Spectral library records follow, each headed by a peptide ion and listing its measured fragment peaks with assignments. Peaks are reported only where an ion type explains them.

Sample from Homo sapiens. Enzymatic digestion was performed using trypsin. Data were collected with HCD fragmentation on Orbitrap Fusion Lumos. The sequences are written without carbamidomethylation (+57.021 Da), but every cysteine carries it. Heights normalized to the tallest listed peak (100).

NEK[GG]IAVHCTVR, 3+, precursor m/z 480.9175
175.119, 36 [y(1)]
216.098, 34 [a(2)]
226.081, 13 [b(2)-H2O]
244.093, 15 [b(2)]
336.666, 97 [y(5)++]
375.234, 21 [y(3)]
386.201, 24 [y(6)++]
421.719, 81 [y(7)++]
475.245, 12 [precursor-NH3+++]
478.262, 96 [y(8)++]
486.231, 12 [b(3)]
535.266, 100 [y(4)]
599.331, 49 [y(9)++]
663.852, 27 [y(10)++]
672.326, 92 [y(5)]
771.393, 47 [y(6)]
842.430, 100 [y(7)]
955.517, 28 [y(8)]
Certainty: 0.99

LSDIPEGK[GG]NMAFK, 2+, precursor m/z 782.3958
147.112, 4 [y(1)]
173.128, 2 [a(2)]
183.112, 2 [b(2)-H2O]
201.122, 14 [b(2)]
294.180, 5 [y(2)]
298.139, 22 [b(3)-H2O]
316.149, 51 [b(3)]
365.215, 2 [y(3)]
401.238, 17 [a(4)]
429.232, 3 [b(4)]
526.260, 3 [b(9)-NH3++]
568.281, 38 [y(9)++]
610.302, 4 [y(5)]
624.828, 4 [y(10)++]
771.344, 4 [internal-PEGK[GG]NM]
852.432, 2 [y(6)]
909.461, 11 [y(7)]
1038.502, 5 [y(8)]
1117.540, 3 [y(9)-H2O]
1118.539, 5 [y(9)-NH3]
1135.553, 100 [y(9)]
1248.627, 2 [y(10)]
Certainty: 0.99